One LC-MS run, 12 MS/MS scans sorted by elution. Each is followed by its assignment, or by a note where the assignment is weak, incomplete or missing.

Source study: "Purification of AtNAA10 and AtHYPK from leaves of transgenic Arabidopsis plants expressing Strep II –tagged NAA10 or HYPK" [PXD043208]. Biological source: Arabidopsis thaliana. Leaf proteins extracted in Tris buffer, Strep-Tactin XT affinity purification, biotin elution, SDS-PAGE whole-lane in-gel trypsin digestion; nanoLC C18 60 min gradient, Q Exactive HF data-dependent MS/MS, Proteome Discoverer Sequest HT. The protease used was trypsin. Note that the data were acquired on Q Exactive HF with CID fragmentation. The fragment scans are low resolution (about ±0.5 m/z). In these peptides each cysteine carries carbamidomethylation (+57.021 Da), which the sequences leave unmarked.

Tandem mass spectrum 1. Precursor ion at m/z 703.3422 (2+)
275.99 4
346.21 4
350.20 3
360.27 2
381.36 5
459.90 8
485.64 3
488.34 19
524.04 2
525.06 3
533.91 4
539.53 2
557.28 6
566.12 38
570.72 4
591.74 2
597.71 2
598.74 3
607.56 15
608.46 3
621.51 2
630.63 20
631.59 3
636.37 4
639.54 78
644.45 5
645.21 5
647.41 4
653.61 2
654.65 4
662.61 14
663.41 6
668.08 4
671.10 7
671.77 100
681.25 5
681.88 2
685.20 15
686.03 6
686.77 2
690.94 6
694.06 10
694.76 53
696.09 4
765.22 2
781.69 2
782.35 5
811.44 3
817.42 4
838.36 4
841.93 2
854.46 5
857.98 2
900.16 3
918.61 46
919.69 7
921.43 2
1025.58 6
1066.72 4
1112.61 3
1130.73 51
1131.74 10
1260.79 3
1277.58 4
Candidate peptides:
1. KFPDHGETLSM[Oxidation]K, probability 0.99
Backbone bonds with an ion: 5 of 11
Species: Arabidopsis thaliana
Observed mass: 1404.670 Da
Peaks accounted for: [(639.54, "y11(2+)"), (694.76, "precursor-H2O(2+)"), (1130.73, "y10"), (918.61, "y8"), (566.12, "y10(2+)"), (630.63, "b11(2+) or y11-H2O(2+)"), (488.34, "b4"), (607.56, "b5-H2O"), (1131.74, "y10 13C"), (919.69, "y8 13C"), (1025.58, "b9"), (381.36, "y3"), (1277.58, "y11"), (811.44, "b7"), (1260.79, "y11-NH3")]

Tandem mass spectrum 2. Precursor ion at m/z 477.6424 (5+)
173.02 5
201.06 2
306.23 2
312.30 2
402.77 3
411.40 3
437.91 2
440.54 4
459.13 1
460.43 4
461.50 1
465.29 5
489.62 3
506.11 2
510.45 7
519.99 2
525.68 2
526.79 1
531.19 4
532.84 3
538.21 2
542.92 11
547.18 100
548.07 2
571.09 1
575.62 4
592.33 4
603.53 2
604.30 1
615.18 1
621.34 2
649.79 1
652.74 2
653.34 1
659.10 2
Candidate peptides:
1. SLM[Oxidation]EANKEFLGRHEDSLVHR, probability 0.99
Backbone bonds with an ion: 5 of 19
Observed mass: 2383.176 Da
Peaks accounted for: [(411.40, "y3"), (312.30, "y2"), (201.06, "b2"), (306.23, "y5(2+)"), (603.53, "y10(2+)")]

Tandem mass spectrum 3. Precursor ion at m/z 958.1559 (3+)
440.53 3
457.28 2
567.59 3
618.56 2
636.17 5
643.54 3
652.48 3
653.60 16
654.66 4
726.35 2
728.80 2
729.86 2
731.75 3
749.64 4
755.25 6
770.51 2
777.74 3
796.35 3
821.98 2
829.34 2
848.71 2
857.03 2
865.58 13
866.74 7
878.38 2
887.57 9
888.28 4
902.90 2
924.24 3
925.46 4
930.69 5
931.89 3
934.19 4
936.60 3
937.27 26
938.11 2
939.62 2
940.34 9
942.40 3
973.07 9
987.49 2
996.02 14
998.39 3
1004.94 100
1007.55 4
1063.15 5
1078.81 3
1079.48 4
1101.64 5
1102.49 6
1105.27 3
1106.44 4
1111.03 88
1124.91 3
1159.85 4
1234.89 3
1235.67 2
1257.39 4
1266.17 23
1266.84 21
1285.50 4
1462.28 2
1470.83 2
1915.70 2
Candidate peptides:
1. NVKPVDPDPHGQKLIQVEEPM[Oxidation]AEASK, probability 0.90
Backbone bonds with an ion: 8 of 25
Observed mass: 2871.446 Da
Peaks accounted for: [(1004.94, "y18(2+)"), (1111.03, "y20(2+) or b20(2+)"), (1266.17, "y23(2+)"), (653.60, "b6"), (865.58, "b8"), (887.57, "y16(2+) or y24(3+)"), (866.74, "b8 13C"), (1007.55, "y9"), (1106.44, "y10"), (654.66, "b6 13C"), (1257.39, "y23-H2O(2+)"), (749.64, "y7"), (652.48, "y6"), (998.39, "b18(2+)"), (878.38, "y8")]

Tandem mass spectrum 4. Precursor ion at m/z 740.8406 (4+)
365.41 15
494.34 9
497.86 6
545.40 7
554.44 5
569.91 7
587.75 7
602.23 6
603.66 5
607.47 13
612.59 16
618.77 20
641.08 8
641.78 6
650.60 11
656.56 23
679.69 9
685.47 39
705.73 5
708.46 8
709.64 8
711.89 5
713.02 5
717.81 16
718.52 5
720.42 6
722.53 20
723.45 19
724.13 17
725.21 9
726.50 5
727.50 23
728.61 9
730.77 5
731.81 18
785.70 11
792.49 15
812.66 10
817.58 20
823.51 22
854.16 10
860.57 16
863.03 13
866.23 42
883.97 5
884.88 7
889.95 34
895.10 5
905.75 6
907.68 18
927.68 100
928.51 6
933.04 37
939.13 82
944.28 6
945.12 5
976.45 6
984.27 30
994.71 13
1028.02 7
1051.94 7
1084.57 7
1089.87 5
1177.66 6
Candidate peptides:
1. KSNENGDTPNHPM[Oxidation]GQTELSDGQLEAFK, probability 0.98
Backbone bonds with an ion: 11 of 26
Observed mass: 2959.333 Da
Peaks accounted for: [(927.68, "b17(2+)"), (939.13, "b26(3+)"), (866.23, "b24(3+)"), (685.47, "b19(3+)"), (889.95, "b25(3+)"), (984.27, "b18(2+)"), (656.56, "b18(3+)"), (727.50, "b7-H2O"), (823.51, "b23(3+)"), (907.68, "y8"), (724.13, "b20(3+)"), (365.41, "y3"), (792.49, "y7"), (994.71, "y9"), (607.47, "y5"), (863.03, "b16(2+)"), (785.70, "b22(3+)"), (812.66, "b15(2+)"), (854.16, "b16-H2O(2+)"), (728.61, "b7-H2O 13C"), (494.34, "y4"), (554.44, "y10(2+)"), (718.52, "y6-NH3")]

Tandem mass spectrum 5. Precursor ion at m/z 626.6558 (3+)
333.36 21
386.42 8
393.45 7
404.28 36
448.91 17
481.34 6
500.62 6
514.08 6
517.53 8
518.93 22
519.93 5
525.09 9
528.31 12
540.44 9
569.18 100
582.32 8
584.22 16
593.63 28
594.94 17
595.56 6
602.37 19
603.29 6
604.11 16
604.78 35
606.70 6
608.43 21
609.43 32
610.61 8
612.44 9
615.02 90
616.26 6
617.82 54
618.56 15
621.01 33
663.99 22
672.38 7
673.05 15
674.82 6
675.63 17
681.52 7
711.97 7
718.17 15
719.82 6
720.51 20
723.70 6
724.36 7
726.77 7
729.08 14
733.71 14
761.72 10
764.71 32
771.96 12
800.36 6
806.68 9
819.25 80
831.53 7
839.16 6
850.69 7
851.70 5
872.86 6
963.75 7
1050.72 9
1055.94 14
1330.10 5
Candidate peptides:
1. QLDSSRVQSAMASIAASR, probability 0.99
Backbone bonds with an ion: 11 of 17
Species: Arabidopsis thaliana
Observed mass: 1876.946 Da
Peaks accounted for: [(819.25, "y16(2+)"), (404.28, "y4"), (604.78, "y6"), (621.01, "precursor-H2O(3+)"), (764.71, "b15-H2O(2+)"), (593.63, "b11-H2O(2+)"), (333.36, "y3"), (602.37, "b11(2+)"), (675.63, "y7"), (584.22, "y17(3+)"), (718.17, "y14(2+)"), (729.08, "b14-H2O(2+)"), (761.72, "y15(2+)"), (806.68, "y8"), (517.53, "y5"), (386.42, "y4-H2O"), (681.52, "b13(2+)"), (674.82, "y13(2+)")]

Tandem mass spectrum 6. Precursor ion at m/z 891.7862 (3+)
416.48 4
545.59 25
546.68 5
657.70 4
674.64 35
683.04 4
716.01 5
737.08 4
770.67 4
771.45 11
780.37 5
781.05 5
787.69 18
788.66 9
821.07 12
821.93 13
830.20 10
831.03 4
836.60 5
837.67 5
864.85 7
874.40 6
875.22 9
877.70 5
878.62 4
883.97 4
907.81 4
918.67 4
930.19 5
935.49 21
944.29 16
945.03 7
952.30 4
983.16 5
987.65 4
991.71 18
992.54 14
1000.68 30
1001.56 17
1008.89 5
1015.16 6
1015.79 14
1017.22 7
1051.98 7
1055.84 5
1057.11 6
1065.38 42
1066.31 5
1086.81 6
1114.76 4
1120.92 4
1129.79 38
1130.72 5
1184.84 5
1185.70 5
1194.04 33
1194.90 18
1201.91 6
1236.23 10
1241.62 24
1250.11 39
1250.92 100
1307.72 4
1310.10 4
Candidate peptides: unknown
Observed mass: 2672.337 Da

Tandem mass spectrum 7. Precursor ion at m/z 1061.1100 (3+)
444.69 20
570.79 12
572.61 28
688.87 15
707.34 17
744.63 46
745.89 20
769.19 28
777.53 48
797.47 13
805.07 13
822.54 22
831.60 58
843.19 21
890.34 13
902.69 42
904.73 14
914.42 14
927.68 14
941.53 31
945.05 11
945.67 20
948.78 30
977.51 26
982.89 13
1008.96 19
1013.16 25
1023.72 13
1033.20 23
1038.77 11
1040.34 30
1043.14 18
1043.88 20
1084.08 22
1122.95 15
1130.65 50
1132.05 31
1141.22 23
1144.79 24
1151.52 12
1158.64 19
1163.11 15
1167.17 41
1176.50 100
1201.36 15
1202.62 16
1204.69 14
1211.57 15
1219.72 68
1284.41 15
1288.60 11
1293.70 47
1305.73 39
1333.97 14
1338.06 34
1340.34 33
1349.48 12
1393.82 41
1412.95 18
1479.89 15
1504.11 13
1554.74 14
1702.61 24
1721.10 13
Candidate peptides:
1. EGDQLNNLHDM[Oxidation]QCMWYDLASGDSYFR, probability 0.65
2. EGDQLNNLHDMQCM[Oxidation]WYDLASGDSYFR, probability 0.25
The fragments leave the site open.
Observed mass: 3180.308 Da
Peaks accounted for, taking the likeliest candidate: [(1219.72, "b20(2+)"), (831.60, "y7"), (1130.65, "y10"), (777.53, "b13-H2O(2+)"), (1293.70, "y11"), (744.63, "y6"), (902.69, "y8"), (1393.82, "b12-H2O"), (1167.17, "b19-H2O(2+)"), (1305.73, "b22(2+)"), (1340.34, "b23-H2O(2+)"), (572.61, "y4"), (1084.08, "b17(2+)"), (843.19, "b14-H2O(2+)"), (1479.89, "y12"), (1504.11, "b25(2+)"), (1023.72, "y16(2+)"), (1349.48, "b23(2+)"), (945.05, "b15(2+)")]

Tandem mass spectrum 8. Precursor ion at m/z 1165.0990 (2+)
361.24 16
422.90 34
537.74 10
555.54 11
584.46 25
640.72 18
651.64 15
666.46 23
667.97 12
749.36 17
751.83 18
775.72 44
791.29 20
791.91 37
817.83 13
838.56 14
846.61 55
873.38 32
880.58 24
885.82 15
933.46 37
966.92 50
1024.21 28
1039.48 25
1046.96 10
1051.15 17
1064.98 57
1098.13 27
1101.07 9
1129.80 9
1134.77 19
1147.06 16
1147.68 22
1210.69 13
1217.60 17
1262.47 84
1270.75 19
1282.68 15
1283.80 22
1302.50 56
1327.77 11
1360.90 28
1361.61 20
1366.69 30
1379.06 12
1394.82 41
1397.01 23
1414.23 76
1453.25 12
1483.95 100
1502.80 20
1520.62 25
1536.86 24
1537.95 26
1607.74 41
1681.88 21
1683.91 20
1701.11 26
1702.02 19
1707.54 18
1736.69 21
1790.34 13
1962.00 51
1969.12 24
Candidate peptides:
1. SLVKFFLMTESISAPTTEAEK, probability 0.90
Backbone bonds with an ion: 8 of 20
Observed mass: 2328.183 Da
Peaks accounted for: [(1483.95, "b13"), (1262.47, "y12"), (1064.98, "y19(2+)"), (846.61, "y8"), (966.92, "b8"), (775.72, "y7"), (1607.74, "y15"), (933.46, "y9"), (1537.95, "b14-NH3"), (1536.86, "b14-H2O"), (1397.01, "b12"), (1283.80, "b11"), (817.83, "b7-H2O or b15-H2O(2+)")]

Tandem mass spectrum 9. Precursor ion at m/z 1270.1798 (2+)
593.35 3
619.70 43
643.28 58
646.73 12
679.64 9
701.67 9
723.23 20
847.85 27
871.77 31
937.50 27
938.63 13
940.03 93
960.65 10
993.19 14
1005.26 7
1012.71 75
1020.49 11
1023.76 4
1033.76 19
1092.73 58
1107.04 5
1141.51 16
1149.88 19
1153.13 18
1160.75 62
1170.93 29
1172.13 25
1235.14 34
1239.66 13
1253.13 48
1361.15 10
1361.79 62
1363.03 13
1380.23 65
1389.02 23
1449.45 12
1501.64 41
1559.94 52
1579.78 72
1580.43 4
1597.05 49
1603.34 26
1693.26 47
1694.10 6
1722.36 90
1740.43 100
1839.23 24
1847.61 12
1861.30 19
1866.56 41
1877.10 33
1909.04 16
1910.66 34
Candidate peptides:
1. LKDCIAVHTLLDTVLLDSQAASR, probability 0.90
Backbone bonds with an ion: 9 of 22
Observed mass: 2538.345 Da
Peaks accounted for: [(1740.43, "y16"), (1380.23, "b12"), (1160.75, "y11"), (1693.26, "b15"), (619.70, "y6"), (847.85, "y8"), (1603.34, "y15"), (1839.23, "y17"), (1389.02, "y13"), (1149.88, "y21(2+)"), (960.65, "y9"), (701.67, "b6"), (1694.10, "b15 13C")]

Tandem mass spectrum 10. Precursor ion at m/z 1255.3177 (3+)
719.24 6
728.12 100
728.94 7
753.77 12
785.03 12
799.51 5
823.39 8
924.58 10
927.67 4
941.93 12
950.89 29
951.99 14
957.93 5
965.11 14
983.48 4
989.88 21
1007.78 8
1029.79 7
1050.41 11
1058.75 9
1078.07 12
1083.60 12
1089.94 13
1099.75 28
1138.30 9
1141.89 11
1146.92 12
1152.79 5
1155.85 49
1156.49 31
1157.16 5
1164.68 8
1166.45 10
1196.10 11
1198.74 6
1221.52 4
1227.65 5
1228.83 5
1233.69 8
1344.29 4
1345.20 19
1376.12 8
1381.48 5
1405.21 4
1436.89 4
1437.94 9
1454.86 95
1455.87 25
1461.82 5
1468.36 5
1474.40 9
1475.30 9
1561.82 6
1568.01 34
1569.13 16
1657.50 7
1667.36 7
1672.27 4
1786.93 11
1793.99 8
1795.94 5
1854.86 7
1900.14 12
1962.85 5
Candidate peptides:
1. KM[Oxidation]QIGSGVPYSPLSPLDIPTVIPPSDTPQSEVLER, probability 0.90
Backbone bonds with an ion: 9 of 34
Species: Arabidopsis thaliana
Observed mass: 3762.931 Da
Peaks accounted for: [(728.12, "y13(2+)"), (1454.86, "y13"), (1155.85, "b22(2+)"), (1568.01, "y14"), (950.89, "b18(2+)"), (1455.87, "y13 13C"), (989.88, "y18(2+)"), (1569.13, "y14 13C"), (1900.14, "b18"), (1146.92, "b22-H2O(2+)"), (1196.10, "y22(2+) or b23-NH3(2+)"), (1786.93, "b17"), (1474.40, "y27(2+)"), (1437.94, "y13-NH3"), (1058.75, "y9"), (1233.69, "a12"), (1164.68, "b11"), (799.51, "b8-H2O"), (1461.82, "b14"), (1436.89, "y13-H2O"), (1344.29, "y25(2+)")]

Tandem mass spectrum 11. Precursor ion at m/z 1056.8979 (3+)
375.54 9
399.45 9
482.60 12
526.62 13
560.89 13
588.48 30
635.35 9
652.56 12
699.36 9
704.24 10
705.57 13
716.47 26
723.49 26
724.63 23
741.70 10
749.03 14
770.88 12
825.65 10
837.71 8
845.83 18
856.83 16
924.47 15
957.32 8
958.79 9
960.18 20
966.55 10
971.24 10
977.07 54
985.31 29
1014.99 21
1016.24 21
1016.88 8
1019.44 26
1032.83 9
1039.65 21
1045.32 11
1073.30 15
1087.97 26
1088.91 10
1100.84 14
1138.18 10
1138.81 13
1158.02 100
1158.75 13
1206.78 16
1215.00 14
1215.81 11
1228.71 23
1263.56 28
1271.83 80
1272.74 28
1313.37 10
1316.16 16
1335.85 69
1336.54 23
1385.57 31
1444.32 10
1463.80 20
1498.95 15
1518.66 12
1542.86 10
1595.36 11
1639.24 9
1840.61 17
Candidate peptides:
1. ELASVKINPADVEFIVNELEIEKNVAER, probability 0.99
Backbone bonds with an ion: 11 of 27
Observed mass: 3167.672 Da
Peaks accounted for: [(1158.02, "y20(2+)"), (588.48, "y5"), (985.31, "b18(2+)"), (716.47, "y6 or y18(3+)"), (1087.97, "y9"), (1016.24, "y17(2+)"), (845.83, "y7"), (1215.00, "y21(2+)"), (1138.81, "b11"), (1542.86, "y13"), (1088.91, "y9 13C"), (966.55, "y16(2+)"), (741.70, "b7"), (958.79, "y8"), (375.54, "y3"), (1032.83, "b19-H2O(2+)"), (837.71, "b8-H2O")]

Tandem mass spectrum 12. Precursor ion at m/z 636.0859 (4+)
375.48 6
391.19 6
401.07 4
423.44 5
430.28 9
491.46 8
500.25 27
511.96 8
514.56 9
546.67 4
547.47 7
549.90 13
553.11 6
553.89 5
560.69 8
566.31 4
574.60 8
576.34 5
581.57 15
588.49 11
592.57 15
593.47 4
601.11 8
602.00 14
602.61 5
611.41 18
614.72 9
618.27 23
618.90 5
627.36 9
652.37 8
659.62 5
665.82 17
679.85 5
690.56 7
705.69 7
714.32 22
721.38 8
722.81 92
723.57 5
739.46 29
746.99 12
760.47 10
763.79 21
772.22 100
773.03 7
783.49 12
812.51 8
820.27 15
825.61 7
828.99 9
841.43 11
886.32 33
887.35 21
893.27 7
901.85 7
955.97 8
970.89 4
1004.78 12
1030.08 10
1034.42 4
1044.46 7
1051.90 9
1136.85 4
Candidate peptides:
1. INPADVEFIVNELEIEKNVAER, probability 0.90
Backbone bonds with an ion: 6 of 21
Observed mass: 2540.314 Da
Peaks accounted for: [(772.22, "y13(2+)"), (722.81, "y12(2+)"), (886.32, "b8"), (739.46, "b7"), (887.35, "b8 13C"), (665.82, "y11(2+)"), (602.00, "y15(3+)"), (783.49, "b14-H2O(2+)"), (588.49, "y5"), (721.38, "b7-H2O")]